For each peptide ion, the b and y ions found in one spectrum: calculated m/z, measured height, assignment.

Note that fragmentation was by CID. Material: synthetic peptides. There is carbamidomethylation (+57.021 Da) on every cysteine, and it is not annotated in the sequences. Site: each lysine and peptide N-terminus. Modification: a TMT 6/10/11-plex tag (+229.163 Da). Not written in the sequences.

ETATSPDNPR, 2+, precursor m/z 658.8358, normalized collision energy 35
m=931.457 i=100 "b7"
m=386.215 i=66 "y3"
m=958.459 i=23 "y9"
m=719.377 i=22 "b5"
m=1045.500 i=22 "b8"
m=632.345 i=14 "b4"
m=359.213 i=13 "b1"
m=531.298 i=11 "b3"
m=272.172 i=10 "y2"
m=786.374 i=10 "y7"
m=857.411 i=10 "y8"
m=598.294 i=9 "y5"
m=460.260 i=8 "b2"
m=685.326 i=6 "y6"
m=1142.553 i=2 "b9"

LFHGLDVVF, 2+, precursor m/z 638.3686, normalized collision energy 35
m=506.295 i=100 "b7^2"
m=555.829 i=84 "b8^2"
m=456.761 i=67 "b6^2"
m=399.247 i=4 "b5^2"
m=1011.582 i=4 "b7"
m=343.254 i=3 "b1"
m=797.487 i=3 "b5"
m=490.323 i=2 "b2"
m=627.382 i=2 "b3"
m=912.514 i=2 "b6"
m=265.155 i=1 "y2"

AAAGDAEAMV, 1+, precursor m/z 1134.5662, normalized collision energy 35
m=886.447 i=100 "b8"
m=615.330 i=93 "b5"
m=1017.487 i=92 "b9"
m=815.410 i=77 "b7"
m=686.367 i=22 "b6"
m=443.282 i=9 "b3"
m=372.244 i=7 "b2"
m=500.303 i=6 "b4"
m=834.366 i=2 "y9"

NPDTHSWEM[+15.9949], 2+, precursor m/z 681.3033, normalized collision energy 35
m=598.780 i=100 "b8^2"
m=556.293 i=36 "b3"
m=794.399 i=27 "b5"
m=806.314 i=20 "y6"
m=881.431 i=20 "b6"
m=534.259 i=14 "b7^2"
m=441.266 i=13 "b2"
m=568.207 i=10 "y4"
m=657.341 i=9 "b4"
m=1067.511 i=9 "b7"
m=481.175 i=8 "y3"
m=344.213 i=5 "b1"
m=295.096 i=4 "y2"
m=397.703 i=4 "b5^2"
m=705.266 i=4 "y5"
m=1018.393 i=4 "y8"
m=403.661 i=3 "y6^2"
m=1196.553 i=2 "b8"
m=461.174 i=1 "y7^2"

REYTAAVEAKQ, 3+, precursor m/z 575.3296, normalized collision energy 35
m=461.253 i=100 "b6^2"
m=789.456 i=60 "b10^2"
m=704.414 i=55 "y4"
m=610.827 i=50 "b9^2"
m=510.787 i=45 "b7^2"
m=504.334 i=41 "y2"
m=921.499 i=27 "b6"
m=425.735 i=18 "b5^2"
m=803.482 i=12 "y5"
m=386.271 i=9 "b1"
m=1020.568 i=8 "b7"
m=850.462 i=7 "b5"
m=390.216 i=6 "b4^2"
m=258.161 i=4 "b2^2"
m=874.520 i=4 "y6"
m=402.245 i=3 "y5^2"
m=515.314 i=3 "b2"
m=1149.610 i=3 "b8"
m=473.282 i=2 "y7^2"
m=523.806 i=2 "y8^2"
m=779.425 i=2 "b4"
m=945.557 i=2 "y7"
m=252.671 i=1 "y2^2"
m=339.692 i=1 "b3^2"
m=352.711 i=1 "y4^2"
m=437.763 i=1 "y6^2"
m=575.309 i=1 "b8^2"
m=678.377 i=1 "b3"
m=1209.668 i=1 "y9"

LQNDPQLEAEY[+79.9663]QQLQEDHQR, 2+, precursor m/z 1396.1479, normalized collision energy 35
m=700.383 i=100 "b4"
m=1994.860 i=26 "y15"
m=1167.621 i=13 "b8"
m=1367.700 i=9 "b10"
m=440.236 i=8 "y3"
m=1624.675 i=8 "y12"
m=925.494 i=7 "b6"
m=1038.578 i=6 "b7"
m=585.356 i=5 "b3"
m=1238.658 i=5 "b9"
m=1424.595 i=5 "y10"
m=1181.566 i=4 "y9"
m=1309.092 i=4 "b19^2"
m=1866.847 i=4 "b13"
m=684.306 i=3 "y5"
m=812.365 i=3 "y6"
m=1046.460 i=3 "y16^2"
m=1979.931 i=3 "b14"
m=471.313 i=2 "b2"
m=555.263 i=2 "y4"
m=997.934 i=2 "y15^2"
m=1053.507 i=2 "y8"
m=1553.638 i=2 "y11"
m=1610.730 i=2 "b11"
m=1738.789 i=2 "b12"
m=1753.718 i=2 "y13"
m=777.323 i=1 "y11^2"
m=1225.024 i=1 "y19^2"

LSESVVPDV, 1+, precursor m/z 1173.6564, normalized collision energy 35
m=844.498 i=100 "b6"
m=745.429 i=37 "b5"
m=1056.578 i=21 "b8"
m=646.361 i=10 "b4"
m=559.329 i=5 "b3"
m=941.551 i=1 "b7"

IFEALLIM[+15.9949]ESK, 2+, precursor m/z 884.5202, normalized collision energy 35
m=852.470 i=100 "y5"
m=916.570 i=57 "b6"
m=1029.655 i=42 "b7"
m=803.486 i=41 "b5"
m=619.365 i=31 "b3"
m=690.402 i=27 "b4"
m=463.308 i=23 "y2"
m=592.350 i=15 "y3"
m=965.554 i=15 "y6"
m=739.386 i=13 "y4"
m=343.254 i=12 "b1"
m=1149.675 i=12 "y8"
m=1425.786 i=12 "y10"
m=490.323 i=10 "b2"
m=376.276 i=8 "y1"
m=1078.638 i=8 "y7"
m=1305.733 i=6 "b9"
m=1176.690 i=5 "b8"
m=1278.718 i=5 "y9"
m=1392.765 i=2 "b10"

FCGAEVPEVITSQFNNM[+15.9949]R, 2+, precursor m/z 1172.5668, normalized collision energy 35
m=893.439 i=100 "b6"
m=794.370 i=92 "b5"
m=1451.695 i=54 "y12"
m=1119.534 i=23 "b8"
m=665.328 i=15 "b4"
m=1013.447 i=15 "y8"
m=1218.603 i=15 "b9"
m=1331.687 i=15 "b10"
m=1126.531 i=8 "y9"
m=1550.763 i=8 "y13"

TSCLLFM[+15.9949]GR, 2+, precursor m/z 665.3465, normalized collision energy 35
m=804.449 i=100 "b5"
m=951.517 i=66 "b6"
m=691.365 i=39 "b4"
m=999.475 i=32 "y8"
m=578.281 i=20 "b3"
m=331.218 i=18 "b1"
m=1098.552 i=18 "b7"
m=526.244 i=13 "y4"
m=1155.574 i=13 "b8"
m=639.328 i=12 "y5"
m=912.443 i=12 "y7"
m=418.250 i=11 "b2"
m=752.412 i=7 "y6"
m=232.140 i=5 "y2"
m=376.710 i=4 "y6^2"
m=379.176 i=3 "y3"

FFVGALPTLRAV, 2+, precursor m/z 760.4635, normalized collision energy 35
m=897.552 i=100 "y9"
m=864.518 i=98 "b6"
m=751.434 i=88 "b5"
m=666.406 i=64 "b10^2"
m=1143.688 i=62 "y11"
m=656.409 i=55 "y6"
m=524.307 i=53 "b2"
m=623.375 i=52 "b3"
m=996.620 i=51 "y10"
m=680.397 i=49 "b4"
m=701.924 i=39 "b11^2"
m=377.239 i=37 "b1"
m=769.493 i=17 "y7"
m=1062.619 i=15 "b8"
m=840.530 i=13 "y8"
m=572.348 i=12 "y11^2"
m=1175.703 i=12 "b9"
m=345.224 i=8 "y3"
m=458.309 i=8 "y4"
m=498.814 i=4 "y10^2"
m=559.356 i=3 "y5"
m=328.708 i=2 "y6^2"
m=420.769 i=2 "y8^2"
m=961.571 i=2 "b7"
m=385.250 i=1 "y7^2"
m=1402.841 i=1 "b11"